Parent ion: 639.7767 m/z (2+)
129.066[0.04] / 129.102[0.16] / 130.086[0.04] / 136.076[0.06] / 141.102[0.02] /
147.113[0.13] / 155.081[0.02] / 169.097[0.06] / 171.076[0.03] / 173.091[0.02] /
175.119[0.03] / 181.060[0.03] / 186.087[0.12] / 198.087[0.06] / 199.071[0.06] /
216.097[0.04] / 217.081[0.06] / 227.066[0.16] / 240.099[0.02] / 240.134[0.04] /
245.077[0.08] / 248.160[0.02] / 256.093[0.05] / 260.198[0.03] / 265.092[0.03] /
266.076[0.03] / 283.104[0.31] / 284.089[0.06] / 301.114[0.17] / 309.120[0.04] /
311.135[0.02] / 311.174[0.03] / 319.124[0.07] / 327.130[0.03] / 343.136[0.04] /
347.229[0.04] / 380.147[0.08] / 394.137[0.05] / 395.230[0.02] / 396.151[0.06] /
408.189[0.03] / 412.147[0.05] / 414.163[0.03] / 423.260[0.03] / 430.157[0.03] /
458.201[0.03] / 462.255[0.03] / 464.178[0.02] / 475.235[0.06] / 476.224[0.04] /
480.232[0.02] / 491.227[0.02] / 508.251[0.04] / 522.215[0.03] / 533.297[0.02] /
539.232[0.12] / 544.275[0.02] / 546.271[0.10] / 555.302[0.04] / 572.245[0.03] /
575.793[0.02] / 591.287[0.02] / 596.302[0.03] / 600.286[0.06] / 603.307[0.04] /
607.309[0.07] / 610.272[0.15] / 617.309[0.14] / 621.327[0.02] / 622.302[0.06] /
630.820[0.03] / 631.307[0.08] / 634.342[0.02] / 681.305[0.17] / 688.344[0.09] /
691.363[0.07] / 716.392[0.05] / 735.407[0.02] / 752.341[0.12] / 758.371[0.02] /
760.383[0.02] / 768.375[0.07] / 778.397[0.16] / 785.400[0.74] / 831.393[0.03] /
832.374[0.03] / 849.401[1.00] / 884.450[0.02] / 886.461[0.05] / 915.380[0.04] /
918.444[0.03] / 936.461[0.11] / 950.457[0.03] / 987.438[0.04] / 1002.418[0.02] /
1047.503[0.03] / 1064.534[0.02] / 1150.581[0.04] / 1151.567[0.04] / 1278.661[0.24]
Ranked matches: {"EDGQPAAANM[Oxidation]MK": 0.50, "EDGQPAAANMM[Oxidation]K": 0.45}
The doubt is over which residue is modified.
Protein match: SCP domain-containing protein (g.18533, A0A1B6EJB9)
Position in protein: 78-89
Annotated peaks under the best match: y8 849.401, y8-CH4SO 785.400, internal DGQ 301.114, y6 681.305, b2-H2O 227.066, y1-H2O 129.102, y5 610.272, y6-CH4SO 617.309, y1 147.113, y7 752.341, y4 539.232, y5-CH4SO 546.271, y7-CH4SO 688.344, b2 245.077, b3-H2O 284.089, a2 217.081, y4-CH4SO 475.235, b4-H2O 412.147, internal PAA 240.134, y1-NH3 130.086, y8-NH3 832.374, b4 430.157, internal PAAA 311.174
Probably co-isolated: QSQSASGTADSLK, 2+, precursor 640.31. Ions: b2 216.097, y2 260.198, y3 347.229, y4 462.255, y5 533.297, y6 634.342, y7 691.363, y8 778.397, y10 936.461

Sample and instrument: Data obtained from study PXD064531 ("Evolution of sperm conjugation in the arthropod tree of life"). The sample: organism: Cuerna striata; material: spermatostyles (pooled from several males); extract: SDS-PAGE gel slice, in-gel tryptic digest; fraction: gel slice 4. The digesting enzyme was trypsin. Instrument | Orbitrap Fusion Lumos.